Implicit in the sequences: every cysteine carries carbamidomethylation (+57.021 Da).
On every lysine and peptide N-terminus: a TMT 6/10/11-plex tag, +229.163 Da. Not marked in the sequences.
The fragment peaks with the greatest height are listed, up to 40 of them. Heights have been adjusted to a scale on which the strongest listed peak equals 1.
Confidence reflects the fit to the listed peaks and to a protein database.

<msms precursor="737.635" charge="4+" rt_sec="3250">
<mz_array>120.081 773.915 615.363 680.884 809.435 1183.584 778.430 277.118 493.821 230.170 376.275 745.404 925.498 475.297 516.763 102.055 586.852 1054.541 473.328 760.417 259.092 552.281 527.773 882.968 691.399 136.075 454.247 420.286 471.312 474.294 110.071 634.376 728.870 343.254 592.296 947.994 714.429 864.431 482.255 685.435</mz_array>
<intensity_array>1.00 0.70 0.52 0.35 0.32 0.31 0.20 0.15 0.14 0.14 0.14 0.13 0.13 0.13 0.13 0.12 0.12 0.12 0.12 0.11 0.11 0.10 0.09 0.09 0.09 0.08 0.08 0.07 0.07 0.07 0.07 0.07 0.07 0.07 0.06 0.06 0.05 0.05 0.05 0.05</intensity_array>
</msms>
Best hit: LQYGSFEEFAGEMGGEFPLRPK (near certain, 99%)
Mods: only the fixed ones; Calculated monoisotopic mass: 2946.4992 Da; Intensity explained: 84%; Bonds covered: 18 of 21; Neutral mass: 2946.511 Da
Fragment annotation: imm. E 102.055; imm. F 120.081; imm. Y 136.075; whole tag 230.170; internal-EE 259.092; internal-FE 277.118; b(1) 343.254; y(1) 376.275; y(5) 2+ 420.286; b(2) 471.312; y(2) 473.328; y(6) 2+ 493.821; y(8) 2+ 586.852; y(9) 2+ 615.363; b(3) 634.376; y(10) 2+ 680.884; b(4) 691.399; y(11) 2+ 745.404; b(5)-H2O 760.417; y(12) 2+ 773.915; b(5) 778.430; y(13) 2+ 809.435; y(14) 2+ 882.968; b(6) 925.498; b(7) 1054.541; b(8) 1183.584

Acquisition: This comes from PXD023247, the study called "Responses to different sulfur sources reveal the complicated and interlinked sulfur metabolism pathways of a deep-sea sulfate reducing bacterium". Organism: Oceanidesulfovibrio marinus. Cells lysed by sonication in 8 M urea; reduced, alkylated, trypsin digested; TMT labelled, pooled; high-pH reverse-phase fractionation; nanoLC-MS/MS on Q Exactive Plus, NSI positive mode, data-dependent acquisition. Sample conditions: run type: fraction series; strain: CS1; material: cells. Digestion protease: trypsin. Spectra were acquired by HCD fragmentation; the instrument was Q Exactive Plus.